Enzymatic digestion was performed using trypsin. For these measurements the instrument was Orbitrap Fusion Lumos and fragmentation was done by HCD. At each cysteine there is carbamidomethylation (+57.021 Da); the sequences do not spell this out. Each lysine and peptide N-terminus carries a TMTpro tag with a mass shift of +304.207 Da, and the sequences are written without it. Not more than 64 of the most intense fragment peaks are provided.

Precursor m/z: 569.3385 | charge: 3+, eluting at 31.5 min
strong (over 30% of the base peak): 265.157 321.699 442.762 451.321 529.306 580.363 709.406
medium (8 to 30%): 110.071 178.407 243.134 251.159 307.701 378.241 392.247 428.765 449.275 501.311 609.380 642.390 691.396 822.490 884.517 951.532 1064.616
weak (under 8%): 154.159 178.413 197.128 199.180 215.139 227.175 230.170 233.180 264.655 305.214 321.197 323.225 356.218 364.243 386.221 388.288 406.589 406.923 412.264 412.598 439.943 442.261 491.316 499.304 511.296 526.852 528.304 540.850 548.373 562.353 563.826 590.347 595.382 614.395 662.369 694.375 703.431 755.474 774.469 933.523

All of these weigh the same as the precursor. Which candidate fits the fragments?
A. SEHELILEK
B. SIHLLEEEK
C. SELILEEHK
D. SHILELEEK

D
Match counts for b and y ions: 4 for A, 12 for B, 2 for C and 17 for D.

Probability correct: 99%
Labelled peaks: 529.306 is b2; 442.762 is b5(2+); 321.699 is b3(2+); 265.157 is b2(2+); 709.406 is y3; 580.363 is y2; 451.321 is y1; 378.241 is b4(2+); 822.490 is y4; 642.390 is b3; 951.532 is y5; 243.134 is int. LE; 392.247 is b1; 110.071 is imm(H); 884.517 is b5; 691.396 is y3-H2O; 1064.616 is y6; 501.311 is a2; 511.296 is b2-H2O; 215.139 is int. LE-CO; 933.523 is y5-H2O; 562.353 is y2-H2O; 614.395 is a3; 305.214 is intact tag; 499.304 is b6(2+); 755.474 is b4; 563.826 is b7(2+); 356.218 is int. ILE; 227.175 is int. IL; 199.180 is int. IL-CO